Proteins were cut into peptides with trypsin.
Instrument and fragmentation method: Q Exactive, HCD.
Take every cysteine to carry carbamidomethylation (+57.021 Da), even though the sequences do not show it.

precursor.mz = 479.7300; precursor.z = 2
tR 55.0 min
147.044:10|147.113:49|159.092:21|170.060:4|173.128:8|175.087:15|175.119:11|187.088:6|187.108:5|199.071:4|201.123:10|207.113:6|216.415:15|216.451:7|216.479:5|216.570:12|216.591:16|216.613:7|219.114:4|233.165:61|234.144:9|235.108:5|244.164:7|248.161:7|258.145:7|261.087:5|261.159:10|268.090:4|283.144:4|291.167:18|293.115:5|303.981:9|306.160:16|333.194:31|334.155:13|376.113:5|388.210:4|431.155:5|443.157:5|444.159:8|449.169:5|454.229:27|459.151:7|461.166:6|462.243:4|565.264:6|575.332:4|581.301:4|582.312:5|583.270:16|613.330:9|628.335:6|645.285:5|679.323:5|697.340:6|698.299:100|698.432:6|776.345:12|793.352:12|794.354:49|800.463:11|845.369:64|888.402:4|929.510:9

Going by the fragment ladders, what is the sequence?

The neutral mass of the precursor (m/z 479.7300, 2+) is 957.445 Da.

The y ladder begins at 19.018 (water plus a proton) and is read from the C-terminus:
y1 147.113: +128.095 = K
y2 234.144: +87.031 = S
y3 291.167: +57.023 = G
y4 454.229: +163.062 = Y
y5 583.270: +129.041 = E
y6 698.299: +115.029 = D
y7 845.369: +147.070 = F
The whole peptide (MH+) lies 113.08 above the last y ion, matching L/I

Result: LFDEYGSK, 957.444 Da (calculated). The ladders do not distinguish L from I.

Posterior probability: 0.99
What each peak is:
y1 +K	147.113
y2 +S	234.144
y3 +G	291.167
y4 +Y	454.229
y5 +E	583.270
y6 +D	698.299
y7 +F	845.369
b2 +LF	261.159
y5-H2O	565.264
a2	233.165
internal-EY	293.115